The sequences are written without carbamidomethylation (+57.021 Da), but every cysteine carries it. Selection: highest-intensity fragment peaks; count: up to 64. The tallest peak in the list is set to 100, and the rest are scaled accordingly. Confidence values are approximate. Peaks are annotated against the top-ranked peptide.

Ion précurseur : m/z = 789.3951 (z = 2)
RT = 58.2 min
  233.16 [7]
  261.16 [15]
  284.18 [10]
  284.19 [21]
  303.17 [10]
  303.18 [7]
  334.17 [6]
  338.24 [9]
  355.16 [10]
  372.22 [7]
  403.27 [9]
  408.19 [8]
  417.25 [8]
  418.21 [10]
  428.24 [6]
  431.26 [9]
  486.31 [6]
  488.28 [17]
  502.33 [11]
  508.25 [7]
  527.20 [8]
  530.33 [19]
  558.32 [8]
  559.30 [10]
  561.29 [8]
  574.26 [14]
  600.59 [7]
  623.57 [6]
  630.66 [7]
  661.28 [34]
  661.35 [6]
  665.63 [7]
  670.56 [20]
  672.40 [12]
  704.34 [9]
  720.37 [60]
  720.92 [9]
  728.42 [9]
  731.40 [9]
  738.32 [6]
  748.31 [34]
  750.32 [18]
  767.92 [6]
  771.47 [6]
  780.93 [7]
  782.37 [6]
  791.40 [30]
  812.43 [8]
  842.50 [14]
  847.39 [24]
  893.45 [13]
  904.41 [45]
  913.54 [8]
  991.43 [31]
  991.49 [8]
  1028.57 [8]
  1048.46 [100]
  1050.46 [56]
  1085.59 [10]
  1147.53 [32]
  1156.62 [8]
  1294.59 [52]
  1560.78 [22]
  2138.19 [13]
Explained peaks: 303.18 y3 +GAR, 418.21 y4 +D, 661.28 y7 +GGE, 748.31 y8 +S, 847.39 y9 +V, 904.41 y10 +G, 991.43 y11 +S, 1048.46 y12 +G, 1147.53 y13 +V, 574.26 y13 2+, 1294.59 y14 +F, 704.34 y15 2+ +L, 284.19 b3 +GIL, 431.26 b4 +F, 530.33 b5 +V, 731.40 b8 +GSG, 403.27 a4, 233.16 int LF-CO, 261.16 int LF
Candidate peptides:
  GILFVGSGVSGGEDGAR (confidence 0.99)
Formula: C67H108N20O24
Theoretical neutral mass: 1576.7845 Da
Precursor mass error: -5.6 ppm
Intensity explained: 47%
Species: Bos taurus
Neutral mass: 1576.776 Da

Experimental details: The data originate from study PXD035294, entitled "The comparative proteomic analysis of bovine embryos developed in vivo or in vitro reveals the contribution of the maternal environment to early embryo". In terms of species, the sample is from Bos taurus. Enzyme: trypsin. Spectrometer: timsTOF.